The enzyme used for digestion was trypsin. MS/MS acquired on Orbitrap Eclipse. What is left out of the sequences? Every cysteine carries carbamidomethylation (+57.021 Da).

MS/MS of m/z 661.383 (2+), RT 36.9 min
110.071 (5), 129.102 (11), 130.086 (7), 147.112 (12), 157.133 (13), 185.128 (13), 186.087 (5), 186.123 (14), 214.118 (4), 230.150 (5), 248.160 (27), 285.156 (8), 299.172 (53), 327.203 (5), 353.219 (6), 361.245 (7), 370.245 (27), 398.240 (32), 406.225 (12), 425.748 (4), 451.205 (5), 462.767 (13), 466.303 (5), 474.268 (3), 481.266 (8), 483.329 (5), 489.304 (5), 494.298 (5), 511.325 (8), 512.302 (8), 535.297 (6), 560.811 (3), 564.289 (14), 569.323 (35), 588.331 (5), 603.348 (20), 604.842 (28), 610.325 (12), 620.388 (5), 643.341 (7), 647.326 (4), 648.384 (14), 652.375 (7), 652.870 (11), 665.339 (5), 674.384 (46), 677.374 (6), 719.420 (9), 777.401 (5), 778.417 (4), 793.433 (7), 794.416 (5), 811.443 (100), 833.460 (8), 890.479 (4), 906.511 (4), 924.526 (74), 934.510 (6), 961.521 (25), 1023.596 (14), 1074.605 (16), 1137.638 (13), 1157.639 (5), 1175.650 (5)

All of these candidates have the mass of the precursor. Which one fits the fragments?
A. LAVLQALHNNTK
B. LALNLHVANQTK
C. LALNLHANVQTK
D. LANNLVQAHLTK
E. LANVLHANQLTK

Best fit: E

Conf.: very strong
Annotation: y1 147.112 | y2 248.160 | y3 361.245 | y4 489.304 | y5 603.348 | y6 674.384 | y7 811.443 | y7²⁺ 406.225 | y8 924.526 | y8²⁺ 462.767 | y9 1023.596 | y9²⁺ 512.302 | y10 1137.638 | y10²⁺ 569.323 | y11²⁺ 604.842 | b2 185.128 | b3 299.172 | b4 398.240 | b5 511.325 | b6 648.384 | b7 719.420 | b8 833.460 | b9 961.521 | b9²⁺ 481.266 | b10 1074.605 | b11 1175.650 | b11²⁺ 588.331 | y1-H2O 129.102 | y1-NH3 130.086 | y2-H2O 230.150 | y7-H2O 793.433 | y7-NH3 794.416 | y8-H2O 906.511 | y10-NH3²⁺ 560.811 | b5-NH3 494.298 | b11-H2O 1157.639 | a2 157.133 | a4 370.245 | a5 483.329 | a6 620.388 | parent-H2O²⁺ 652.375 | parent-NH3²⁺ 652.870 | int AN 186.087 | int NV-CO 186.123 | int NV 214.118 | int ANV 285.156 | int NVL 327.203 | int HANQ 451.205 | H immonium 110.071